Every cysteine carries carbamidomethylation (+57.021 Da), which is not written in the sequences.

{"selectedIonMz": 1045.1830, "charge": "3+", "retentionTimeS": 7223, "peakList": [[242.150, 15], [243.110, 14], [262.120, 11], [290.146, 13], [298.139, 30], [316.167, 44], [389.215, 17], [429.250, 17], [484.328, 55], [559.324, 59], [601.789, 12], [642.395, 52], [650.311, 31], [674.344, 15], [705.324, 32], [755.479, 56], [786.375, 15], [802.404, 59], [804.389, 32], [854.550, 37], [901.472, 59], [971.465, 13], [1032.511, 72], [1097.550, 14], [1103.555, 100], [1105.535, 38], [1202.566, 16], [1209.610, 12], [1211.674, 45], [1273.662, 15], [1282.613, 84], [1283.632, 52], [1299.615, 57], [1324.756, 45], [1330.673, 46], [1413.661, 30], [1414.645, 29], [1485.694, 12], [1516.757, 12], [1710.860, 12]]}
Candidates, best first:
1. NFDGTAVVIFQPAEEGGAGGLAMVQDGLVDR (highly likely, 90%)
PTMs: none | Monoisotopic mass: 3132.5186 Da | Mass error: +2.7 ppm | Intensity explained: 48% | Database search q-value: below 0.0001 | Protein: Amidohydrolase (Pden_0610, A1AZM8) | Organism: Paracoccus denitrificans | Neutral mass: 3132.527 Da
Matched peaks: 242.150 (internal GLA); 243.110 (internal GGAG); 262.120 (b2); 290.146 (y2); 298.139 (internal PAE); 316.167 (internal LAM); 389.215 (y3); 559.324 (y5); 674.344 (y6); 705.324 (b7); 786.375 (b8-H2O); 802.404 (y7); 804.389 (b8); 901.472 (y8); 971.465 (y20^2+); 1032.511 (y9); 1103.555 (y10); 1273.662 (y12); 1330.673 (y13)
Probably mixed in: RFGAYTSSNIGQPFAIVLDNQVISAPVIR/3 at m/z 1045.23, with 642.395 (y6); 755.479 (y7); 854.550 (y8); 1211.674 (y11); 1282.613 (b12); 1324.756 (y12); 1710.860 (b16)

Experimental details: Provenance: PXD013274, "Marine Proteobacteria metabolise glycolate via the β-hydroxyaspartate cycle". This sample is of Paracoccus denitrificans PD1222 origin. Conditions of this sample: strain: PD1222; material: cells; time: mid-exponential phase; extract: SDS lysate, tryptic peptides (SP3). Digested with trypsin. Analysis was carried out on Q Exactive.